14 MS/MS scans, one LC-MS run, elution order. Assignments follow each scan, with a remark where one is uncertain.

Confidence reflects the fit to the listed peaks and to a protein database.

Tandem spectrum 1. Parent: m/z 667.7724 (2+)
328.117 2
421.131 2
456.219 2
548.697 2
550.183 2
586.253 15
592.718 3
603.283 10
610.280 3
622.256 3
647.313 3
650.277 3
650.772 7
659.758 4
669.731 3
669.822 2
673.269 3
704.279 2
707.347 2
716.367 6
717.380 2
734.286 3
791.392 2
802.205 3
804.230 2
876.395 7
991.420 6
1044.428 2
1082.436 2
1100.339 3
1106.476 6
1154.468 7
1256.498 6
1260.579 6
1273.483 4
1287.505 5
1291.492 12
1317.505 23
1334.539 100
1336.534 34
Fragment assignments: 456.219 y4 | 603.283 y5 | 716.367 y6 | 876.395 y7 | 991.420 y8 | 586.253 y5-17 | 1334.539 prec
Proposed peptide: DNNDC(cam)IFDHGK (prob. 90%)

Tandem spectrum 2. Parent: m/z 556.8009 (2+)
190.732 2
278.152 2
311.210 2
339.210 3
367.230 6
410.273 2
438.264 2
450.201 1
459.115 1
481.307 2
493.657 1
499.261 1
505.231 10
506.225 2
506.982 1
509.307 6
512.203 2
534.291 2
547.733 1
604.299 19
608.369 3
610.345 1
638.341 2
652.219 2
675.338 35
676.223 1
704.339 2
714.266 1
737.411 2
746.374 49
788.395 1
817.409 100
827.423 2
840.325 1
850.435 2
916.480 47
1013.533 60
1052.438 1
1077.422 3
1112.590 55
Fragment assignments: 505.231 y4 | 604.299 y5 | 675.338 y6 | 746.374 y7 | 817.409 y8 | 916.480 y9 | 1013.533 y10 | 367.230 b4 | 438.264 b5 | 509.307 b6 | 608.369 b7 | 737.411 b8 | 410.273 a5 | 481.307 a6 | 1112.590 prec
Proposed peptide: VPVAAAVESNR (prob. 99%)

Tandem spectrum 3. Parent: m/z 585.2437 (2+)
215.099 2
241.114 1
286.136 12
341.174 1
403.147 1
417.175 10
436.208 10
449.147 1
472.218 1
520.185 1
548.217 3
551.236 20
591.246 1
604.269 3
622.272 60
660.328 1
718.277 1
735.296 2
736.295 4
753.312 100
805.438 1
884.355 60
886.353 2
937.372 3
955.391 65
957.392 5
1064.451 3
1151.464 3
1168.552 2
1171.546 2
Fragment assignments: 436.208 y4 | 551.236 y5 | 622.272 y6 | 753.312 y7 | 884.355 y8 | 955.391 y9 | 215.099 b2 | 286.136 b3 | 417.175 b4 | 548.217 b5 | 604.269 y6-18 | 735.296 y7-18 | 736.295 y7-17 | 937.372 y9-18 | 449.147 int MMAD
Proposed peptide: DVAMMADSSSR (prob. 99%)

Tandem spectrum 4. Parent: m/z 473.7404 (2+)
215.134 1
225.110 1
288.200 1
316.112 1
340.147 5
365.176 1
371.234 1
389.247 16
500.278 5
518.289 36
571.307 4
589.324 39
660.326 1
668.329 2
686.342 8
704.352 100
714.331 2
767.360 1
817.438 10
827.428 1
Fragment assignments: 288.200 y2 | 389.247 y3 | 518.289 y4 | 589.324 y5 | 704.352 y6 | 817.438 y7 | 371.234 y3-18 | 500.278 y4-18 | 686.342 y6-18 | 340.147 b3-18 | 215.134 a2 | 316.112 int DAE
Proposed peptide: ELDAETLR (prob. 99%)

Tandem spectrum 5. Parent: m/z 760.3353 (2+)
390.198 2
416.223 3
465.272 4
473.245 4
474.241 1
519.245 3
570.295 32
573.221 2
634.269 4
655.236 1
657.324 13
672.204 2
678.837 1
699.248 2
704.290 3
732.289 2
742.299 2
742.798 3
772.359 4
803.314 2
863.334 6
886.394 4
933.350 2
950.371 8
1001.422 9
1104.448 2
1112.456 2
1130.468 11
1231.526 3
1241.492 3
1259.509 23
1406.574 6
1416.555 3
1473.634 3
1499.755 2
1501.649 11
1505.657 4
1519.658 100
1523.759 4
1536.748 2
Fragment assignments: 416.223 y4 | 473.245 y5 | 570.295 y6 | 657.324 y7 | 772.359 y8 | 886.394 y9 | 1001.422 y10 | 1130.468 y11 | 1259.509 y12 | 1406.574 y13 | 390.198 b3 | 519.245 b4 | 634.269 b5 | 863.334 b7 | 950.371 b8 | 1104.448 b10 | 1112.456 y11-18 | 1241.492 y12-18 | 933.350 b8-17 | 1519.658 prec
Proposed peptide: LFEEDNDSPGPSGR (prob. 99%)

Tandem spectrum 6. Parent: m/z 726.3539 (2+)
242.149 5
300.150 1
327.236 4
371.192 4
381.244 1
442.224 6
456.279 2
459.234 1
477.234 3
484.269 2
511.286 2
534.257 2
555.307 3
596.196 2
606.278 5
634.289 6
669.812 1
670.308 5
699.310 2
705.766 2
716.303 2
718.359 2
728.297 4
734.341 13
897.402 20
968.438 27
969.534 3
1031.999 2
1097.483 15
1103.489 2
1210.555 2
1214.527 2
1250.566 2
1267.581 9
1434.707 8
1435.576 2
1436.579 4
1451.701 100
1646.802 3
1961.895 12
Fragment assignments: 477.234 y4 | 606.278 y5 | 734.341 y6 | 897.402 y7 | 968.438 y8 | 1097.483 y9 | 1210.555 y10 | 1267.581 y11 | 634.289 y11(2+) | 669.812 y12(2+) | 242.149 b3 | 484.269 b5 | 555.307 b6 | 718.359 b7 | 459.234 y4-18 | 1250.566 y11-17 | 456.279 a5 | 1451.701 prec | 300.150 int GLE | 371.192 int AGLE
Proposed peptide: IAGLEAYQEQSSR (prob. 99%)

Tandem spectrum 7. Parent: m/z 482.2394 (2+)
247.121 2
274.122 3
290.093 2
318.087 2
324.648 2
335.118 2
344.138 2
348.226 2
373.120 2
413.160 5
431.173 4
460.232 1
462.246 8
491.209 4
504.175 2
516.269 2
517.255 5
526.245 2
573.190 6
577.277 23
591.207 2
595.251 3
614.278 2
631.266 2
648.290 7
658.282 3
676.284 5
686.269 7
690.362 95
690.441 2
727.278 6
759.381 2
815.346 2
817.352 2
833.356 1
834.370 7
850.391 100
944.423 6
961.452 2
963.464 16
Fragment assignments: 577.277 y5 | 690.362 y6 | 850.391 y7 | 274.122 b2 | 833.356 y7-17 | 686.269 b6-18 | 504.175 int C(cam)LDD
Proposed peptide: LC(cam)LDDSIK (prob. 80%)

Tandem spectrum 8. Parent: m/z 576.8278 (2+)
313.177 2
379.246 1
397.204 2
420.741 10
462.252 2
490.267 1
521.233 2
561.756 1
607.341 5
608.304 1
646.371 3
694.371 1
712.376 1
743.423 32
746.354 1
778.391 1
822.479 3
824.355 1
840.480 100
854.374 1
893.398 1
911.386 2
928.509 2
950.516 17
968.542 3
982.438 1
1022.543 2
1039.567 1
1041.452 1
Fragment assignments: 462.252 y4 | 646.371 y6 | 743.423 y7 | 840.480 y8 | 420.741 y8(2+) | 1039.567 y10 | 950.516 y9-18 | 1022.543 y10-17 | 397.204 int PALD | 607.341 int PPALDI
Proposed peptide: LAQPPALDISK (prob. 99%)

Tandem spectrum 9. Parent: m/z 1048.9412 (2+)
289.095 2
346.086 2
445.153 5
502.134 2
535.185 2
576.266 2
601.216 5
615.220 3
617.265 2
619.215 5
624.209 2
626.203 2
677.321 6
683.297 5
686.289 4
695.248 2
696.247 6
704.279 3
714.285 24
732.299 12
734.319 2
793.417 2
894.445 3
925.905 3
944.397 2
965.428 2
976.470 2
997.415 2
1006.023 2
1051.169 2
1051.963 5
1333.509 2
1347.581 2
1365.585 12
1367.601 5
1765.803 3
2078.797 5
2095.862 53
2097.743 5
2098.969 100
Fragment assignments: 677.321 y5 | 1365.585 y12 | 683.297 y12(2+) | 346.086 b3 | 445.153 b4 | 619.215 b6 | 732.299 b7 | 1347.581 y12-18 | 714.285 b7-18
Proposed peptide: DDDVSSIPNTSSDSTWENK (prob. 90%)

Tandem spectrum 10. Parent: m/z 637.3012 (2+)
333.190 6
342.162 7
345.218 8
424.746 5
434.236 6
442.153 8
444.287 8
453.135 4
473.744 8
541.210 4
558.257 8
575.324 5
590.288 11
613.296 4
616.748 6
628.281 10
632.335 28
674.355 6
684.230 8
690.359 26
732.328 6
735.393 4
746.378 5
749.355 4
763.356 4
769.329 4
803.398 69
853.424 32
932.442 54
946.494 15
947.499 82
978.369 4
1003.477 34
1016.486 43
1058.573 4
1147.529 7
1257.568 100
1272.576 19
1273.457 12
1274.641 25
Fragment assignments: 333.190 y2 | 434.236 y3 | 632.335 y5 | 746.378 y6 | 803.398 y7 | 932.442 y8 | 1003.477 y9 | 342.162 b3
Proposed peptide: (ac)-VEAEGNPTTWK (prob. 99%)

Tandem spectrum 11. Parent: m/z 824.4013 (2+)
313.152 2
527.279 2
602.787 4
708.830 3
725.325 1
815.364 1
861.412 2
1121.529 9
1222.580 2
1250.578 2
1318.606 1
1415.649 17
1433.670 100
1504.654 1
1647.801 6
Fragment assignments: 861.412 y7 | 1121.529 y9 | 1222.580 y10 | 1433.670 y12 | 527.279 b5 | 602.787 y10-18(2+) | 1318.606 y11-18 | 1415.649 y12-18 | 708.830 y12-17(2+) | 1647.801 prec
Proposed peptide: TLPNTPYDIELDEK (prob. 90%)

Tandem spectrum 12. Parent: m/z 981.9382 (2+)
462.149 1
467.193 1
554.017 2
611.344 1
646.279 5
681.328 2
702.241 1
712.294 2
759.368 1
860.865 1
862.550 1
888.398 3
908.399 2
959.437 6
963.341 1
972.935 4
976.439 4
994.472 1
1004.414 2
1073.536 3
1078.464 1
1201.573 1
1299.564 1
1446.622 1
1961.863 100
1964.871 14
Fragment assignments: 646.279 y6 | 759.368 y7 | 888.398 y8 | 959.437 y9 | 1201.573 y11 | 860.865 y16(2+) | 1004.414 b9 | 1299.564 b12-18 | 972.935 prec-18(2+)
Proposed peptide: IEGMSDEEIAELGDDSPR (prob. 90%)

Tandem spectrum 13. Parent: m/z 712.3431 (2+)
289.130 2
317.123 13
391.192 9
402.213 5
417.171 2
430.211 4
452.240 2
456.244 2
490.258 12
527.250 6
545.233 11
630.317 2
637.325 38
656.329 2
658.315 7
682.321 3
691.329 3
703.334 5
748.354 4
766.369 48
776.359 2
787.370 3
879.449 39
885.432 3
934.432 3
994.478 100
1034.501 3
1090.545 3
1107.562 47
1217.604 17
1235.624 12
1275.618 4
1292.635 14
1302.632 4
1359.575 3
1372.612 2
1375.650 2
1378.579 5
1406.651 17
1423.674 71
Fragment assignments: 391.192 y3 | 490.258 y4 | 637.325 y5 | 766.369 y6 | 879.449 y7 | 994.478 y8 | 1107.562 y9 | 1235.624 y10 | 1292.635 y11 | 317.123 b3 | 430.211 b4 | 545.233 b5 | 658.315 b6 | 787.370 b7 | 934.432 b8 | 748.354 y6-18 | 1090.545 y9-17 | 1217.604 y10-18 | 1275.618 y11-17 | 289.130 a3 | 402.213 a4 | 703.334 prec-18(2+) | 1423.674 prec
Proposed peptide: MGQIDLEFVSER (prob. 99%)

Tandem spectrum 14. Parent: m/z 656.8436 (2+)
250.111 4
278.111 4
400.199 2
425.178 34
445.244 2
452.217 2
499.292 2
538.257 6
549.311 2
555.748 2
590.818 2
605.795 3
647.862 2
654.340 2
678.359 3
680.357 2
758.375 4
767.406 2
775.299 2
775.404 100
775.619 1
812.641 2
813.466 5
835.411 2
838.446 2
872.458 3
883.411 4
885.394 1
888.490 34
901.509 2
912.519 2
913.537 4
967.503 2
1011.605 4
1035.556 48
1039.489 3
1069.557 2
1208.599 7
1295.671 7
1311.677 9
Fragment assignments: 549.311 y4 | 678.359 y5 | 775.404 y6 | 888.490 y7 | 1035.556 y8 | 278.111 b2 | 425.178 b3 | 538.257 b4 | 758.375 y6-17
Proposed peptide: NYFLPEFLNR (prob. 90%)

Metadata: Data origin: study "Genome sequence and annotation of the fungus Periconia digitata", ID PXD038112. Sample from Periconia digitata. Experimental condition: strain: Y3 (CNCM I-4278); material: mycelium. The digestion used trypsin. MS/MS acquired on timsTOF Pro.